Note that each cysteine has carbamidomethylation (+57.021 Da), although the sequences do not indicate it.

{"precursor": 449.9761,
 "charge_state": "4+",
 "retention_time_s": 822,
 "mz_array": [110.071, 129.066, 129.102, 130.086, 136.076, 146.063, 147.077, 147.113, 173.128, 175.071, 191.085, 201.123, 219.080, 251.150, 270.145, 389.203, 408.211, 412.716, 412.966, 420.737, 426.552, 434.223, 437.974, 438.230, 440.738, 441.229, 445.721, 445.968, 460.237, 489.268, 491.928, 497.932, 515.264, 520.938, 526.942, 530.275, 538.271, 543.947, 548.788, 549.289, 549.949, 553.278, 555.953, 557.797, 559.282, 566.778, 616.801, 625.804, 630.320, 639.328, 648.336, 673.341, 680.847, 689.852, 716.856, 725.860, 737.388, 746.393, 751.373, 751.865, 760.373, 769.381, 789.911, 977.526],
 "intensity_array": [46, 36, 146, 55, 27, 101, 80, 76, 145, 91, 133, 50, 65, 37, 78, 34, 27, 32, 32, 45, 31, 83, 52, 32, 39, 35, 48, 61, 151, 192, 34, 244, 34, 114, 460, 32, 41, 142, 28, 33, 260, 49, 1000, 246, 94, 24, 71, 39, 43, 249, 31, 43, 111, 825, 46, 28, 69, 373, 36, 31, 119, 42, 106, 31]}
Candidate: MSSLTYHHRLHTGEK
P(correct): 99%
Precursor neutral mass: 1795.875 Da
Order not shown by the fragments: R9-H11, T12-E14
Peak assignments:
* 555.953 = y14+++
* 689.852 = y11++
* 526.942 = y13+++
* 746.393 = y12++
* 639.328 = y10++
* 557.797 = y9++
* 497.932 = y12+++
* 489.268 = y8++
* 460.237 = y11+++
* 129.102 = y1-H2O
* 173.128 = internal SL-CO
* 191.085 = a2
* 680.847 = y11-H2O++
* 789.911 = y13++
* 175.071 = internal SS
* 434.223 = y4
* 147.077 = internal SS-CO
* 147.113 = y1
* 737.388 = y12-H2O++
* 219.080 = b2
* 445.968 = precursor-NH3++++ M+1
* 130.086 = y1-NH3
* 201.123 = internal SL
* 553.278 = y5-H2O
* 445.721 = precursor-NH3++++
* 110.071 = Imm-H
* 420.737 = y7++
* 630.320 = y10-H2O++
* 251.150 = internal LH
* 515.264 = internal LTYH
* 389.203 = internal SSLT
* 549.289 = y9-H2O++ M+1
* 977.526 = y8
* 426.552 = y10+++
* 548.788 = y9-H2O++
* 136.076 = Imm-Y

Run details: Conditions of this sample: run type: standard. Method used for fragmentation: HCD. No biological sample was used; the peptides were synthesised.